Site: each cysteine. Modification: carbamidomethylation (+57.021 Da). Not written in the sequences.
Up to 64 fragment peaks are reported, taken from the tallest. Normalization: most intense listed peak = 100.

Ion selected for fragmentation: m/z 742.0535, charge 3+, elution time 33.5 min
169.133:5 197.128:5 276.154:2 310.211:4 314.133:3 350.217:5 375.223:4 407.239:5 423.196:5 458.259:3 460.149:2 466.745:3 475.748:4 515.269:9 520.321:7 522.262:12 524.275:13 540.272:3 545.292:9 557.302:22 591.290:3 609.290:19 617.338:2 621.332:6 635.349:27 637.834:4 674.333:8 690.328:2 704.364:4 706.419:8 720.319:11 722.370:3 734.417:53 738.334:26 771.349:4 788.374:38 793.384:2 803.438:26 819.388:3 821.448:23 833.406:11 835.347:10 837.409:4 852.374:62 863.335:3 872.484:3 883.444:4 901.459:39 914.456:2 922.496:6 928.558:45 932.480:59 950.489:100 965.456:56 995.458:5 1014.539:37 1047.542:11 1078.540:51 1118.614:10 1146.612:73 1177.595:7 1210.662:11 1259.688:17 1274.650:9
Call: IVHGLDVSEPVLLNESM(ox)VEK
Confidence: secure, 99%
Modifications: oxidation on M17
Chemical formula: C97H162N24O33S
Calculated mass: 2223.1457 Da
Precursor mass error: -3.2 ppm
Bond coverage: 16 of 19
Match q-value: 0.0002
From protein: Probable acetate kinase (PPAR00522_LOCUS19293, A0A7S0VF08)
Precursor neutral mass: 2223.139 Da
Ions assigned: 169.133 = int. PV-CO, 197.128 = int. PV, 276.154 = y2, 310.211 = int. PVL, 314.133 = int. SEP, 350.217 = b3, 375.223 = y3, 407.239 = b4, 423.196 = int. HGLD, 458.259 = y4-CH4SO, 466.745 = b9-H2O++, 475.748 = b9++, 515.269 = b10-H2O++, 520.321 = b5, 522.262 = y4, 524.275 = b10++, 545.292 = y5-CH4SO, 609.290 = y5, 617.338 = b6-H2O, 635.349 = b6, 637.834 = y11++, 674.333 = y6-CH4SO, 706.419 = a7, 720.319 = y6-H2O, 734.417 = b7, 738.334 = y6, 788.374 = y7-CH4SO, 803.438 = b8-H2O, 821.448 = b8, 835.347 = y7-NH3, 852.374 = y7, 901.459 = y8-CH4SO, 922.496 = a9, 932.480 = b9-H2O, 950.489 = b9, 965.456 = y8, 1014.539 = y9-CH4SO, 1047.542 = b10, 1078.540 = y9, 1118.614 = a11, 1146.612 = b11, 1210.662 = y11-CH4SO, 1259.688 = b12, 1274.650 = y11

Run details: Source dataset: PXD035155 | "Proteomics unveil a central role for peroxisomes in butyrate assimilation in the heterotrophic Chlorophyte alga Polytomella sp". Species: Polytomella sp. SAG 198.80. Proteins were digested with trypsin. Acquisition instrument: Q Exactive HF.